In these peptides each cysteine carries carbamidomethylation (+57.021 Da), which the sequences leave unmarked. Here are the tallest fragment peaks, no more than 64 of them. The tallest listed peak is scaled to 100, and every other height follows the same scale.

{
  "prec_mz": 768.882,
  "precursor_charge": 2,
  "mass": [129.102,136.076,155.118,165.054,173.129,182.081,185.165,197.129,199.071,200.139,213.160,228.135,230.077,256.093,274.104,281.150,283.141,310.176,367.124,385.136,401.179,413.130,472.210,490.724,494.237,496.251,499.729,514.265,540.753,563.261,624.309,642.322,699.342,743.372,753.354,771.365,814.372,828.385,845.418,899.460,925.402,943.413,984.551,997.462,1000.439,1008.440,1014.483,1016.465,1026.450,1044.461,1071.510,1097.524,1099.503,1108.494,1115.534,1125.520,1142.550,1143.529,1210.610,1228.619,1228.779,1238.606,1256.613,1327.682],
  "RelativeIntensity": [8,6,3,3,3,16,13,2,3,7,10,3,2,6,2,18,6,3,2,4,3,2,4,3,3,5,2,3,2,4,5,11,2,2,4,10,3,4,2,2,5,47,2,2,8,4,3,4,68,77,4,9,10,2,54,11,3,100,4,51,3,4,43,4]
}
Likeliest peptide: EDRIQEGDTVIVY [very high, 99%]
Modified residues: none; Molecular formula: C66H105N17O25; Intensity explained: 82%; Bond coverage: 10 of 12; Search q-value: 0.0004; Taxon: Caenorhabditis elegans
Marked peaks: 136.076 immonium Y, 182.081 y1, 185.165 internal-VI-CO, 213.160 internal-VI, 256.093 internal-GDT-H2O, 274.104 internal-GDT, 281.150 y2, 401.179 b3, 472.210 b8++, 496.251 b4-H2O, 514.265 b4, 563.261 b10-H2O++, 624.309 b5-H2O, 642.322 b5, 743.372 a6, 753.354 b6-H2O, 771.365 b6, 828.385 b7, 925.402 b8-H2O, 943.413 b8, 1016.465 a9, 1026.450 b9-H2O, 1044.461 b9, 1115.534 a10, 1125.520 b10-H2O, 1143.529 b10, 1228.619 a11, 1238.606 b11-H2O, 1256.613 b11

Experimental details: The sample was taken from Caenorhabditis elegans. Sample details: strain: syp-4::ha(ie29); gfp::cosa-1(meIs8); genotype: HA-tagged SYP-4, GFP-tagged COSA-1; material: meiotic nuclei from germline; time: young adult (48 hours after L1); medium: peptone-enriched nematode growth medium with E. coli OP50; treatment: bait: anti-HA antibody (SYP-4::HA); extract: anti-HA immunoprecipitation, in-gel digestion. Enzyme used for proteolysis: chymotrypsin.